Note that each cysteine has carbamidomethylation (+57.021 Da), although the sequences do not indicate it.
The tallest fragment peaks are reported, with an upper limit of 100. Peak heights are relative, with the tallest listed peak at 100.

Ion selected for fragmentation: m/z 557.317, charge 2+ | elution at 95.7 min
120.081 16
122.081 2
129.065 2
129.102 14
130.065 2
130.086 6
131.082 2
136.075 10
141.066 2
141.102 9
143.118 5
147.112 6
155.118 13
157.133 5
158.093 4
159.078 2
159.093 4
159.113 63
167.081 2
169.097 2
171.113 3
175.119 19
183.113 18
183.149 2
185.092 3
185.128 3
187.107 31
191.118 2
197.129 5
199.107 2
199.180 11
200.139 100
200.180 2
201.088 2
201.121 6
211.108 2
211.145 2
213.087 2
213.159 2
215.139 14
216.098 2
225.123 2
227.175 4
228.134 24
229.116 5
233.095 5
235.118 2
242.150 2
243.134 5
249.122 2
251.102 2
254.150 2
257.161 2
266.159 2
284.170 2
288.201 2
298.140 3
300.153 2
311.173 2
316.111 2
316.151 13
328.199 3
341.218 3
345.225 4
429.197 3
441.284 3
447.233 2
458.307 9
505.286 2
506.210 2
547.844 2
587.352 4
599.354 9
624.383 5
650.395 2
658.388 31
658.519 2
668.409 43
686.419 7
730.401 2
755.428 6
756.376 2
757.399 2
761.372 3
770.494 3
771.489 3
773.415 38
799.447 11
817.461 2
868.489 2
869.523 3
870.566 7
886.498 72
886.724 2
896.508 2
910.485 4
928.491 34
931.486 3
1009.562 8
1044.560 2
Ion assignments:
175.119,y1
288.201,y2
345.225,y3
458.307,y4
587.352,y5
658.388,y6
773.415,y7
886.498,y8
228.134,b2
341.218,b3
158.093,y1-NH3
328.199,y3-NH3
441.284,y4-NH3
868.489,y8-H2O
211.108,b2-NH3
200.139,a2
300.153,int LDA
316.111,int DAE
429.197,int LDAE
Peptide matches: {"NILDAELGLR": "confident, 99%"}
Modifications: none
Molecular formula: C48H84N14O16
Intensity explained: 39%
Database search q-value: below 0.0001
Protein: Nitroreductase family protein (FMN dependent) (Rmet_3717, Q1LGY7)
Residues: 173-182
Neutral mass: 1112.619 Da

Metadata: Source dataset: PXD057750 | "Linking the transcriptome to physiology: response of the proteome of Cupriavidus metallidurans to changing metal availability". The biological material was derived from Cupriavidus metallidurans CH34. Sample conditions: medium: Tris-buffered mineral salt medium with sodium gluconate. Protein cleavage by trypsin. How were the spectra acquired? On Orbitrap Exploris 480, using HCD.